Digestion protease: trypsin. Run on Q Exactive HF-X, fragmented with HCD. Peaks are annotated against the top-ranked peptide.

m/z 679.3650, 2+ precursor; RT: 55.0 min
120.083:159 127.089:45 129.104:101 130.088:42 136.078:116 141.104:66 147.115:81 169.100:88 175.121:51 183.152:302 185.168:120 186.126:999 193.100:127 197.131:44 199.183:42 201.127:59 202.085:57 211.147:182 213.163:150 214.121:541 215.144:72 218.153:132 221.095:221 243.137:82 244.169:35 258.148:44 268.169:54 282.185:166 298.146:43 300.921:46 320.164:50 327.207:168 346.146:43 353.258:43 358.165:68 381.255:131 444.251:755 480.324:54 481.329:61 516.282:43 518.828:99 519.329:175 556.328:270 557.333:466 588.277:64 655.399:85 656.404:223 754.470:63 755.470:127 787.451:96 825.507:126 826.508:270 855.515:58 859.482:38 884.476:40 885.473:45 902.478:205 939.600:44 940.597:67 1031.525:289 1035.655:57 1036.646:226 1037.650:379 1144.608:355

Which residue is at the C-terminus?
Lysine, written K.

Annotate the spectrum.
129.10 (y1-H2O+); 130.09 (y1-NH3+); 147.12 (y1+); 183.15 (int LP-CO); 185.17 (int VL-CO); 186.13 (a2+); 201.13 (y2-NH3+); 211.15 (int LP); 213.16 (int VL); 214.12 (b2+); 215.14 (int LE-CO); 218.15 (y2+); 243.14 (int LE); 298.15 (int PEA); 327.21 (b3+); 346.15 (int DMV); 358.17 (int LED); 444.25 (y4+); 557.33 (y5+); 656.40 (y6+); 787.45 (y7+); 902.48 (y8+); 1031.53 (y9+); 1144.61 (y10+)

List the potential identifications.
NVLEDMVLPEAK
Probability correct: 0.99
Looks chimeric with: GYVPIAVVPGLNR, charge 2, m/z 677.91; its peaks: 175.12 (y1+); 221.10 (b2+); 320.16 (b3+); 556.33 (y5+); 655.40 (y6+); 754.47 (y7+); 825.51 (y8+)